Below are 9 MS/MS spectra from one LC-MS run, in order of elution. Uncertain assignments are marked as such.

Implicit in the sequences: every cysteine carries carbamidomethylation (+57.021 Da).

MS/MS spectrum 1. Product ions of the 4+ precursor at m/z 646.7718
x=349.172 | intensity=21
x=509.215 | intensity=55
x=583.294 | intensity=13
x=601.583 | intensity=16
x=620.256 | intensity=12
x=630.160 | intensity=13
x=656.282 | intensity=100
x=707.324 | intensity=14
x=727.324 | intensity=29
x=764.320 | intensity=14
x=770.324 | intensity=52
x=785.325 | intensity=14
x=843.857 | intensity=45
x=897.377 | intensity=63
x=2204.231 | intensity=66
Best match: FGDENERSRAM[Oxidation]TEM[Oxidation]NGAFCSSR
Estimated probability: 60%
Matched peaks:
m/z 509.215: y4
m/z 656.282: y5
m/z 727.324: y6
m/z 770.324: b13^2+
m/z 843.857: b14^2+

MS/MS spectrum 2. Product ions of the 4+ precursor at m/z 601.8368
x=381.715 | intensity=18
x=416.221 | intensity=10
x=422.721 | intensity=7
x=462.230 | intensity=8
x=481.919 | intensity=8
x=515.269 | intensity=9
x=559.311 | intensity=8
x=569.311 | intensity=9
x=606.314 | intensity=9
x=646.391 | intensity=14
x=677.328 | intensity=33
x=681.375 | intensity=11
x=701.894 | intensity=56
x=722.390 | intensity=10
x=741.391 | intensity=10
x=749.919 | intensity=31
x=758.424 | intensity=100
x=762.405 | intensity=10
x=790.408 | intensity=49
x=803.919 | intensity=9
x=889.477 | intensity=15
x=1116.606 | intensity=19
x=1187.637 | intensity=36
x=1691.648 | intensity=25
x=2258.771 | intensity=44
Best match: GFKETNLVISKAEVNQGNTVKK
Estimated probability: 90%
Share of listed intensity explained: 65% | Bonds covered: 8 of 21
Matched peaks:
m/z 462.230: b4
m/z 646.391: y6
m/z 677.328: b6
m/z 701.894: y13^2+
m/z 749.919: b14-H2O^2+
m/z 758.424: y14^2+
m/z 790.408: b7
m/z 889.477: b8
m/z 1116.606: y10
m/z 1187.637: y11

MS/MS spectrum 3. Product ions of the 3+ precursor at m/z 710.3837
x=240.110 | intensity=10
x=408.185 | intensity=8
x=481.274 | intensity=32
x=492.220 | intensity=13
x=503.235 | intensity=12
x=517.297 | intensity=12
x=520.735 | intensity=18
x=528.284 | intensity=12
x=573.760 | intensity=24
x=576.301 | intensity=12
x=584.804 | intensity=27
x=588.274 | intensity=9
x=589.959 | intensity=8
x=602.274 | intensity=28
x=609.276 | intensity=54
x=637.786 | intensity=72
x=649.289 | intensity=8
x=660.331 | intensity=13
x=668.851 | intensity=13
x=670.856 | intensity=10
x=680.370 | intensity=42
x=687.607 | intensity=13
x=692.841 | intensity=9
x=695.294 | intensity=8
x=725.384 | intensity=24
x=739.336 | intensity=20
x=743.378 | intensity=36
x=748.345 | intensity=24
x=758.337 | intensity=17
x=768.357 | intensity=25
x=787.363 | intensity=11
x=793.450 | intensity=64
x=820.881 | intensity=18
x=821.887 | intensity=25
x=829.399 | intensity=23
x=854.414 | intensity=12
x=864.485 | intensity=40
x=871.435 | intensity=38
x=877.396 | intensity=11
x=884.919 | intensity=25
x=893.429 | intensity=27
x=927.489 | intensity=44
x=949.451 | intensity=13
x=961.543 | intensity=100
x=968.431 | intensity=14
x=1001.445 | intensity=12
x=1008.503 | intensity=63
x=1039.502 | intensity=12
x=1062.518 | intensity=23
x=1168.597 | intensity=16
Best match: FKKEKYETNPALYGELAK
Estimated probability: 90%
Share of listed intensity explained: 37% | Bonds covered: 6 of 17
Matched peaks:
m/z 481.274: y9^2+
m/z 517.297: y5
m/z 576.301: b9-NH3^2+
m/z 584.804: b9^2+
m/z 660.331: b11-NH3^2+
m/z 668.851: b11^2+
m/z 680.370: y6
m/z 725.384: b12^2+
m/z 793.450: y7
m/z 864.485: y8
m/z 927.489: y16^2+
m/z 961.543: y9
m/z 1168.597: b9

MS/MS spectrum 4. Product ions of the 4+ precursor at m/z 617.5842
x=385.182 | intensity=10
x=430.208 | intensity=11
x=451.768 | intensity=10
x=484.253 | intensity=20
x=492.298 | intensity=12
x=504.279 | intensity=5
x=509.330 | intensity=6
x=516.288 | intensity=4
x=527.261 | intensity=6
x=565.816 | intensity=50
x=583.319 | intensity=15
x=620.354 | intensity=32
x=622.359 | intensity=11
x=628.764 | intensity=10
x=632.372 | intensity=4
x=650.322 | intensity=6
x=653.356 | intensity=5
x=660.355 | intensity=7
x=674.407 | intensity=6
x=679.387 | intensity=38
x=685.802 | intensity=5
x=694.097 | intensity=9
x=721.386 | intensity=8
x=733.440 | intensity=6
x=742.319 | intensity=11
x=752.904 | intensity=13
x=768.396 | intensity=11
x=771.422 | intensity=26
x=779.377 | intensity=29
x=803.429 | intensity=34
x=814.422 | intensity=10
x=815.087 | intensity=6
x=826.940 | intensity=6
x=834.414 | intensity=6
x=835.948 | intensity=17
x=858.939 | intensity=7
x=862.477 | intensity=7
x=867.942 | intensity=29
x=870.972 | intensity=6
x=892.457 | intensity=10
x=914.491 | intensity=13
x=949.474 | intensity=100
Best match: HILQQLETM[Oxidation]NIVELDTKGGRR
Estimated probability: 99%
Share of listed intensity explained: 51% | Bonds covered: 12 of 20
Matched peaks:
m/z 451.768: y8^2+
m/z 492.298: b4
m/z 516.288: y9^2+
m/z 565.816: y10^2+
m/z 583.319: y20^4+
m/z 620.354: b5
m/z 622.359: y11^2+
m/z 660.355: b11-H2O^2+
m/z 674.407: y6
m/z 679.387: y12^2+
m/z 733.440: b6
m/z 752.904: y13^2+
m/z 771.422: y7-H2O
m/z 803.429: y14^2+
m/z 835.948: y15-CH4SO^2+
m/z 858.939: y15-H2O^2+
m/z 862.477: b7
m/z 867.942: y15^2+

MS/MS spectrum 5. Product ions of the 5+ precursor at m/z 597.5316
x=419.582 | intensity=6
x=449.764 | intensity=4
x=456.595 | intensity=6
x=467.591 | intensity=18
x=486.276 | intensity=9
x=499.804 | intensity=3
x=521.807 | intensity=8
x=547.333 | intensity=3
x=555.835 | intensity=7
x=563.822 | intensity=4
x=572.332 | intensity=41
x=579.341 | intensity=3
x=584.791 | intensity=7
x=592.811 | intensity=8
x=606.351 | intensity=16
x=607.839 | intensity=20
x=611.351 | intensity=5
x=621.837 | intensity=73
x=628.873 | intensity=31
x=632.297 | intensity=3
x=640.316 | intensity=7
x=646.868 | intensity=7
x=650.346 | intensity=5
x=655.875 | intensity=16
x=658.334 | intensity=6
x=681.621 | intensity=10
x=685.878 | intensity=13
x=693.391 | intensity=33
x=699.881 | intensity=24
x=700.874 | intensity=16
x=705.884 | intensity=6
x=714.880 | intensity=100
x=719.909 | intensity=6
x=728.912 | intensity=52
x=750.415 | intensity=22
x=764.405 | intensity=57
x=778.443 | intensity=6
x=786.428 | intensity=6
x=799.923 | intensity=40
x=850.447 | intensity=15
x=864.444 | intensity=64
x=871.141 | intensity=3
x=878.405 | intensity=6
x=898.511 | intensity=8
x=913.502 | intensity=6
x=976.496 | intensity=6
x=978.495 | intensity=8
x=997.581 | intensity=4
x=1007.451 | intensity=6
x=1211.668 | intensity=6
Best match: LFTERPRVNEWVAEITKRPASEKVQ
Estimated probability: 90%
Share of listed intensity explained: 64% | Bonds covered: 8 of 24
Matched peaks:
m/z 419.582: y11^3+
m/z 486.276: y13^3+
m/z 521.807: y9^2+
m/z 563.822: y10-NH3^2+
m/z 572.332: y10^2+
m/z 621.837: b10^2+
m/z 628.873: y11^2+
m/z 693.391: y12^2+
m/z 714.880: b11^2+
m/z 719.909: y13-H2O^2+
m/z 728.912: y13^2+
m/z 764.405: b12^2+
m/z 778.443: y14^2+
m/z 799.923: b13^2+
m/z 864.444: b14^2+
m/z 913.502: b23^3+

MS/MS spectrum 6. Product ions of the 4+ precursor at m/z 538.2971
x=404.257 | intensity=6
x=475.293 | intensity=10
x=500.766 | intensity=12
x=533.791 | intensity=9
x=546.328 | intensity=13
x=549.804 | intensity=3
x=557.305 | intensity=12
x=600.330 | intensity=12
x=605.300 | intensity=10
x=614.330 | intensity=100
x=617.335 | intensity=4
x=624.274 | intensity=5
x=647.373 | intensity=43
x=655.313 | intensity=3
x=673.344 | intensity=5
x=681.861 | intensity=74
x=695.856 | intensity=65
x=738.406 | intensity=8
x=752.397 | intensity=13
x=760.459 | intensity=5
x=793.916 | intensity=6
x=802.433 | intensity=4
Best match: ERETLRNTLNYLTAASAVK
Estimated probability: 90%
Share of listed intensity explained: 71% | Bonds covered: 8 of 18
Matched peaks:
m/z 404.257: y4
m/z 475.293: y5
m/z 500.766: b8^2+
m/z 533.791: prec-H2O^4+
m/z 546.328: y6
m/z 557.305: b9^2+
m/z 614.330: b10^2+
m/z 617.335: y12-H2O^2+
m/z 647.373: y7
m/z 695.856: b11^2+
m/z 752.397: b12^2+
m/z 760.459: y8
m/z 793.916: b13-H2O^2+

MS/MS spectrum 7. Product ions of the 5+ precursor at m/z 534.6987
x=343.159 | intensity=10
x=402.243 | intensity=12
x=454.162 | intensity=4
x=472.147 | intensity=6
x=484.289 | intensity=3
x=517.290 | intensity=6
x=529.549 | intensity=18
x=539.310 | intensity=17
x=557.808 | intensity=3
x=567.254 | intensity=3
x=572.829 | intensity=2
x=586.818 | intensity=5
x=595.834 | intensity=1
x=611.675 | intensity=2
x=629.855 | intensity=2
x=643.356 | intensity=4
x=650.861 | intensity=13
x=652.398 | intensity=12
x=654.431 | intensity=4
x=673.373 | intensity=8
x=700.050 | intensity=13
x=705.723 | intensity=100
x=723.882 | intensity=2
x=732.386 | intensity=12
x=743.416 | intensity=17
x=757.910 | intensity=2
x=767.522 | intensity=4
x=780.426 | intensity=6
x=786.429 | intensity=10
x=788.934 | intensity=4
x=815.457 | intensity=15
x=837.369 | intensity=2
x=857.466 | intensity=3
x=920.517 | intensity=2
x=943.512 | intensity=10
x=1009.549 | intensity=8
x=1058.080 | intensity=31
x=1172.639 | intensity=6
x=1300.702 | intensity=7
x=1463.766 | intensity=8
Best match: VGGVEIPANKRIEYSLQYIHGIGR
Estimated probability: 90%
Share of listed intensity explained: 61% | Bonds covered: 10 of 23
Matched peaks:
m/z 402.243: y4
m/z 539.310: y5
m/z 611.675: y15^3+
m/z 652.398: y6
m/z 673.373: b18^3+
m/z 705.723: y18^3+
m/z 743.416: y19^3+
m/z 786.429: y20^3+
m/z 815.457: y7
m/z 857.466: y23^3+
m/z 943.512: y8
m/z 1009.549: b18^2+
m/z 1058.080: y18^2+

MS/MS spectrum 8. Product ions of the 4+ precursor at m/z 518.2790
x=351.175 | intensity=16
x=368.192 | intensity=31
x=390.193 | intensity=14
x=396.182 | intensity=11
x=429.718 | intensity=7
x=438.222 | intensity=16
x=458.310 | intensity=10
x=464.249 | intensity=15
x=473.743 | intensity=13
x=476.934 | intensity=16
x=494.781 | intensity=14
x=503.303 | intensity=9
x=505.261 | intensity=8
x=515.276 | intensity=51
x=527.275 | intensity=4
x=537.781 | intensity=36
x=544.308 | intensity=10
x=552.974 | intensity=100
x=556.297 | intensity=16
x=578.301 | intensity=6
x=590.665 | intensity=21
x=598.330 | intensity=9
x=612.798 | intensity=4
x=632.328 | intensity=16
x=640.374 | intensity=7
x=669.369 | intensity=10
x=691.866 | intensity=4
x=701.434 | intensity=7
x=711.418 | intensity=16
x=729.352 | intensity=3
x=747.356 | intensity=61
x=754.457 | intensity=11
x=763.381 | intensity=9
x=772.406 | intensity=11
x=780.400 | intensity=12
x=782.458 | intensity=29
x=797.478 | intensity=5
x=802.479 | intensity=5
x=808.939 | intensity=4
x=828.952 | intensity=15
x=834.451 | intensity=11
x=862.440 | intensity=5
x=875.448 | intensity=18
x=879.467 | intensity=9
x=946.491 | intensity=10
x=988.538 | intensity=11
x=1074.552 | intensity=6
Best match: EGNIIDRVVGAAKDEINEK
Estimated probability: 99%
Share of listed intensity explained: 64% | Bonds covered: 10 of 18
Matched peaks:
m/z 390.193: y3
m/z 396.182: b4-H2O
m/z 429.718: y7-NH3^2+
m/z 438.222: y7^2+
m/z 473.743: y8^2+
m/z 476.934: y13^3+
m/z 515.276: y14^3+
m/z 527.275: b5
m/z 537.781: y10^2+
m/z 552.974: y15^3+
m/z 578.301: y11-H2O^2+
m/z 590.665: y16^3+
m/z 598.330: b12^2+
m/z 632.328: y5
m/z 729.352: y6-H2O
m/z 747.356: y6
m/z 772.406: y14^2+
m/z 780.400: b7-H2O
m/z 828.952: y15^2+
m/z 875.448: y7
m/z 879.467: b8-H2O
m/z 946.491: y8
m/z 1074.552: y10

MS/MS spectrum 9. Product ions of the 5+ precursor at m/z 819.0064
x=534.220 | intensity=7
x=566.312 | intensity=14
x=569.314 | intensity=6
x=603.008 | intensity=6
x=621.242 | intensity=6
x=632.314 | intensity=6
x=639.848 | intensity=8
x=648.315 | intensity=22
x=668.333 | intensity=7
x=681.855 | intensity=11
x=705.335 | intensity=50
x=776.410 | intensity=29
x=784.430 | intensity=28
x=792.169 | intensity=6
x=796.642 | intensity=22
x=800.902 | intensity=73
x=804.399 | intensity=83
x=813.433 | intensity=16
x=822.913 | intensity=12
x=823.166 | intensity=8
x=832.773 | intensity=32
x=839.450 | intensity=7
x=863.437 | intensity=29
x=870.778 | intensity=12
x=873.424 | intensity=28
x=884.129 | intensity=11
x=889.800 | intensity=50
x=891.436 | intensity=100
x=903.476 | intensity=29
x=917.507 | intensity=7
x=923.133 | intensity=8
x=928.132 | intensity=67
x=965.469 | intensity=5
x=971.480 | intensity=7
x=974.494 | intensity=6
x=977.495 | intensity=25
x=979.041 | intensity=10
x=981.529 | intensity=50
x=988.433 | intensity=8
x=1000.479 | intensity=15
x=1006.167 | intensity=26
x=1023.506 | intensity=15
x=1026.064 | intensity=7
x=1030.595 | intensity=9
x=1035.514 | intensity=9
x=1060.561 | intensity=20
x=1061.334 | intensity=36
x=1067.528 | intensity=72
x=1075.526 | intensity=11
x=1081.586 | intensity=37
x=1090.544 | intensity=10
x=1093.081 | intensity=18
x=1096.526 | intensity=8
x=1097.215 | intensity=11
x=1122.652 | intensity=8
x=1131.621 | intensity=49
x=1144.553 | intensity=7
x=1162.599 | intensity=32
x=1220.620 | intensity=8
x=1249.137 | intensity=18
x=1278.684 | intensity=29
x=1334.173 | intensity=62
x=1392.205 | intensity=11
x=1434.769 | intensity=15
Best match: TRDFQGVSPSSFDGNGNYSIGVKDQGVFPEIRFDAVGK
Estimated probability: 90%
Share of listed intensity explained: 65% | Bonds covered: 16 of 37
Matched peaks:
m/z 534.220: internal-PSSFD
m/z 566.312: y10^2+
m/z 639.848: y11^2+
m/z 648.315: b5
m/z 705.335: b6
m/z 776.410: a7
m/z 804.399: b7
m/z 832.773: y23^3+
m/z 839.450: y15^2+
m/z 863.437: a8
m/z 870.778: y24^3+
m/z 873.424: b8-H2O
m/z 889.800: y25^3+
m/z 891.436: b8
m/z 903.476: y16^2+
m/z 928.132: y26^3+
m/z 981.529: y18^2+
m/z 1006.167: y28^3+
m/z 1023.506: prec^4+
m/z 1067.528: y30^3+
m/z 1075.526: b10
m/z 1081.586: y20^2+
m/z 1096.526: y31^3+
m/z 1131.621: y10
m/z 1144.553: b11-H2O
m/z 1278.684: y11
m/z 1334.173: y25^2+
m/z 1434.769: y13

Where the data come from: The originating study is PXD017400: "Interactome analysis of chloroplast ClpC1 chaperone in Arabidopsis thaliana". Material from Arabidopsis thaliana was analysed. Strep-Tactin XT affinity purification, SDS-PAGE, 6 gel slices per lane, in-gel trypsin digestion, nanoLC C18 100 min gradient, Q Exactive data-dependent MS/MS. Sample conditions: material: rosette leaf, StrepTactin affinity eluate. Enzymatic digestion was performed using trypsin. For these measurements the instrument was Q Exactive.